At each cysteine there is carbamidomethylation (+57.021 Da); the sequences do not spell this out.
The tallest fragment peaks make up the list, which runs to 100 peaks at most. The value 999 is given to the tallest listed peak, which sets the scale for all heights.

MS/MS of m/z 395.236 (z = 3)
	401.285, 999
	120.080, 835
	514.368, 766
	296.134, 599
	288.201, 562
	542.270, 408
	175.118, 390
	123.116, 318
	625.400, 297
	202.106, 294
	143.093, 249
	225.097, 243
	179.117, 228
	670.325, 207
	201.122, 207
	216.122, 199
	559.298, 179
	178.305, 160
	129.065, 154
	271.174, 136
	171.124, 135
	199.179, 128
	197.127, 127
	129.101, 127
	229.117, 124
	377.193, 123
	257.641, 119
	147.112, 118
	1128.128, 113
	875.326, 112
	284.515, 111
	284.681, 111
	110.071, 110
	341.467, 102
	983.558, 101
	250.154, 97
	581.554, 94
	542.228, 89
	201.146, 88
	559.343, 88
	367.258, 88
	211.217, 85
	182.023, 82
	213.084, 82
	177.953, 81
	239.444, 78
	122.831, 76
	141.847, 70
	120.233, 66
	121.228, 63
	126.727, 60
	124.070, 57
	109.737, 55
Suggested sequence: SHAVFQIILR
How sure: 0.99
Molecular formula: C55H90N16O13
Monoisotopic mass: 1182.6873 Da
Matched intensity: 54%
Source protein: Kinesin-like protein KIF2A (KIF2A, O00139)
Taxon: Homo sapiens
Residues whose order the peaks leave open: S1-H2, V4-F5
Labelled peaks:
- immonium H, 110.07
- immonium F, 120.08
- y1+, 175.12
- y3++, 201.15
- b2+, 225.10
- y2-NH3+, 271.17
- y2+, 288.20
- b3+, 296.13
- b4-H2O+, 377.19
- y3+, 401.29
- y4+, 514.37
- b5+, 542.27
- y5-NH3+, 625.40
- b6+, 670.33

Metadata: Taxonomy: Homo sapiens. enzyme=trypsin. Recorded with HCD fragmentation (instrument: Orbitrap Fusion Lumos).